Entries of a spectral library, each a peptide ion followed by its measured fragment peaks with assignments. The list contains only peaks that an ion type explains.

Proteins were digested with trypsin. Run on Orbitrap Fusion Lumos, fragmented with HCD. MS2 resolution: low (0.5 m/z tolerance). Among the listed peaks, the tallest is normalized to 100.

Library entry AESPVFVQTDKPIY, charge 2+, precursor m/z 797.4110
1306.8	37 <y11>
1110.6	100 <y9>
964.6	47 <y8 13C>
963.6	83 <y8>
865.5	39 <y7 13C>
864.5	77 <y7>
737.5	28 <y6 13C>
736.4	60 <y6>
730.4	29 <b7>
654.2	92 <y11^2>
631.4	30 <b6>
520.3	38 <y4>
484.3	26 <b5>
456.3	27 <a5>
392.3	65 <y3>
288.2	42 <b3>
201.1	81 <b2>
183.2	48 <b2-H2O>
173.1	47 <a2>
Confidence in the match: secure

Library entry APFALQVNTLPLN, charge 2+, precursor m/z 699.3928
1056.6	10 <b10 13C>
1055.6	14 <b10>
1039.6	5 <b10-NH3 13C>
1038.6	14 <b10-NH3>
1037.6	14 <b10-H2O>
943.5	7 <b9 13C>
942.6	16 <b9>
924.5	14 <b9-H2O>
841.6	5 <b8>
728.5	4 <b7 13C>
727.4	11 <b7>
629.4	5 <b6 13C>
628.4	10 <b6>
557.4	9 <y5>
500.3	6 <b5>
472.4	5 <a5>
456.3	4 <y4>
387.2	4 <b4>
343.2	100 <y3>
326.2	10 <y3-NH3>
325.3	4 <y3-H2O>
316.2	6 <b3>
246.2	13 <y2>
Confidence in the match: secure

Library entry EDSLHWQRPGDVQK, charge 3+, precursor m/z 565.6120
783.7	8 <y13^2>
766.1	10 <b13-H2O^2>
726.1	13 <y12^2>
710.7	9 <b12^2>
702.0	9 <b12-H2O^2>
661.5	13 <b11^2>
652.6	16 <b11-H2O^2>
643.5	7 <y6>
626.1	27 <y10^2>
582.3	5 <b5>
560.0	100 <prec-H2O^3>
557.5	24 <y9^2>
554.2	15 <a5>
522.9	9 <y13^3>
484.5	14 <y12^3>
464.4	8 <y8^2>
374.3	8 <y3>
227.2	5 <b2-H2O>
147.2	12 <y1>
Confidence in the match: secure

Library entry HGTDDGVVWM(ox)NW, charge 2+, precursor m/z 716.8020
1115.5	13 <b10 13C>
1114.5	25 <b10>
968.5	16 <b9 13C>
967.5	34 <b9>
782.4	37 <b8 13C>
781.4	100 <b8>
683.3	13 <b7 13C>
682.3	48 <b7>
654.3	21 <a7>
652.4	17 <y4>
635.2	13 <y4-NH3>
583.3	14 <b6>
526.3	16 <b5>
466.2	17 <y3>
449.2	22 <y3-NH3>
448.2	11 <y3-H2O>
319.2	36 <y2>
302.2	21 <y2-NH3>
205.1	13 <y1>
159.1	54 <imm(W)>
Confidence in the match: secure